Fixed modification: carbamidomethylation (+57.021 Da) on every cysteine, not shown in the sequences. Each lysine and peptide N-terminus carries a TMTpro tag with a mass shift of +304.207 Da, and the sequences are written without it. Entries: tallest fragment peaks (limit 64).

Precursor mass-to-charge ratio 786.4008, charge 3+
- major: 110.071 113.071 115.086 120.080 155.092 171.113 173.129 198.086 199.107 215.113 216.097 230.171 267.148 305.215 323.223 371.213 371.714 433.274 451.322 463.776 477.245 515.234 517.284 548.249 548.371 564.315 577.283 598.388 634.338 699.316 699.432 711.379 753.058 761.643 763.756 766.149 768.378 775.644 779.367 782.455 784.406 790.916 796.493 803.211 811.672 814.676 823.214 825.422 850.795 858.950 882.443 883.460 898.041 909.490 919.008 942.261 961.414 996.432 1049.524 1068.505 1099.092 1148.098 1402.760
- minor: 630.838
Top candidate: QMFGNADMNTFPTFK
Probability: 0.99
Mods: only the fixed ones
Molecular formula: C94[13C]14H163N21[15N]4O29S2
Calculated monoisotopic mass: 2356.1841 Da
Matched intensity: 35%
Bonds covered: 9 of 14
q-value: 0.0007
Protein: ATP synthase peripheral stalk subunit F6, mitochondrial (ATP5PF, P18859)
Residues: 80-94
Protein's organism: Homo sapiens
Observed mass: 2356.181 Da
Identified fragments:
Imm-F 120.080
tag ion 305.215
b1 433.274
y1 451.322
y5-17^2 463.776
b2 564.315
y2 598.388
y3 699.432
b3 711.379
y4 796.493
b5 882.443
b7 1068.505

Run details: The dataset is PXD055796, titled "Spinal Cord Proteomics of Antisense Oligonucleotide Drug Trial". The specimen is from Homo sapiens. Sample details: run type: fraction series; material: spinal cord tissue; extract: high-pH reversed-phase peptide fraction; fraction: 23. Proteolysis: trypsin. Tandem mass spectra were obtained on Orbitrap Astral by means of HCD fragmentation.